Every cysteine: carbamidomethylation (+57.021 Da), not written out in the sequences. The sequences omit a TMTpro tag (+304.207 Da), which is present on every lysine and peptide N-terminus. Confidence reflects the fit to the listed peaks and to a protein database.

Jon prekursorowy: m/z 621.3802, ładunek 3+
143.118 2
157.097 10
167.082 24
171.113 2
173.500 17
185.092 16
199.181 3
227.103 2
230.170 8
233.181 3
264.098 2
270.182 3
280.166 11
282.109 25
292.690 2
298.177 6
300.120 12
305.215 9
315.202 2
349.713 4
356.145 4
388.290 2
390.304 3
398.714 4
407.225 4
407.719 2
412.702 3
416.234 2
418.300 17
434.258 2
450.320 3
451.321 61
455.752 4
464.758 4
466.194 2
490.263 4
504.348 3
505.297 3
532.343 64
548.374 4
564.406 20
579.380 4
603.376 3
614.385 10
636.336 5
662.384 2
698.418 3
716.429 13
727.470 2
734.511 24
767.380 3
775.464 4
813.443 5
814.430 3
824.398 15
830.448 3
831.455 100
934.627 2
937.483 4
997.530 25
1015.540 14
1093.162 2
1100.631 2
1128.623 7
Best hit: LNPSDPSLIGLK
Certainty: confident, 99%
Modified residues: only the fixed ones
Monoisotopic mass: 1861.1170 Da
Mass error: +1.0 ppm
Intensity explained: 76%
Bond coverage: 9 of 11
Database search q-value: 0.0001
Residues the ladder does not order: P3-S4, I9-G10
Fragment annotation: [(451.321, "y1 +K"), (564.406, "y2 +L"), (734.511, "y4 +IG"), (934.627, "y6 +SL"), (418.300, "b1 +L"), (532.343, "b2 +N"), (716.429, "b4 +PS"), (831.455, "b5 +D"), (1015.540, "b7 +PS"), (1128.623, "b8 +L"), (698.418, "b4-H2O"), (813.443, "b5-H2O"), (814.430, "b5-NH3"), (997.530, "b7-H2O"), (390.304, "a1"), (504.348, "a2"), (1100.631, "a8"), (143.118, "int(IG-CO)"), (157.097, "int(PS-CO)"), (167.082, "int(PS-H2O)"), (171.113, "int(IG)"), (185.092, "int(PS)"), (280.166, "int(PSL-H2O)"), (282.109, "int(PSD-H2O)"), (298.177, "int(PSL)"), (300.120, "int(PSD)"), (305.215, "cleaved tag")]

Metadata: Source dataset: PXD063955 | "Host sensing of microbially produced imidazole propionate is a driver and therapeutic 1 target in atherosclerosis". Species of origin: Mus musculus. The proteins were cleaved with trypsin. The instrument was Orbitrap Fusion, and the fragmentation method was HCD.